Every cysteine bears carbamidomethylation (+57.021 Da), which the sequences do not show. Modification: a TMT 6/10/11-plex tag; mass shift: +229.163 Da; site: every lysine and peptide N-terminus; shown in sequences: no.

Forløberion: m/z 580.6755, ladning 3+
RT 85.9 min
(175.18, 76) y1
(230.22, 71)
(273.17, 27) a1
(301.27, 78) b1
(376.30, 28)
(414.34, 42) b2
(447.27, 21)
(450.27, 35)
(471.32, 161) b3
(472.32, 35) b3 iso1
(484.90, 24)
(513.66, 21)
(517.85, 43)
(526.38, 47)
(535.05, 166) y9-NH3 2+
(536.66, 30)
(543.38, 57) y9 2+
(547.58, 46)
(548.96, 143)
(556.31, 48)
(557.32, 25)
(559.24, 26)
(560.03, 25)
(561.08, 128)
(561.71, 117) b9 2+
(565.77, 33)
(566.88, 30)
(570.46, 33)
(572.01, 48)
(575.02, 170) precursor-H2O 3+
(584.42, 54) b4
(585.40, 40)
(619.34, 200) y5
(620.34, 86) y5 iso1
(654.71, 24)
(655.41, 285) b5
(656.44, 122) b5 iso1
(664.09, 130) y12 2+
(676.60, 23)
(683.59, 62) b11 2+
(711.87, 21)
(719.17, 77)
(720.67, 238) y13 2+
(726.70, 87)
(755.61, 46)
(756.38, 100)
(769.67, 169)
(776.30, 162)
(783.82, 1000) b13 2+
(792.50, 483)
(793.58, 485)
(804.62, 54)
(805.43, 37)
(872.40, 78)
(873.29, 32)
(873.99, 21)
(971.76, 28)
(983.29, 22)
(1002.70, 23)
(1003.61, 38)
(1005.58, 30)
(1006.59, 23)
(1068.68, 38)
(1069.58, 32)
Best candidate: ALGLAPVNRPFAQ[Deamidated]R
Confidence: 95%
Mods: deamidation on Q13 | Calculated monoisotopic mass: 1739.0045 Da | Matched intensity: 50% | Source protein: Acetyl-CoA synthetase (PAPYR_1269, A0ABQ8UX06) | Species: Paratrimastix pyriformis | Measured neutral mass: 1739.005 Da

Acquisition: Taxonomy: Paratrimastix pyriformis. Sample details: material: cells; tmt channels: differential centrifugation subcellular fractions (LOPIT). The protein sample was treated with trypsin for digestion. The instrument in this experiment was Orbitrap Fusion; ions were fragmented by CID. Fragment m/z values are accurate only to about 0.5.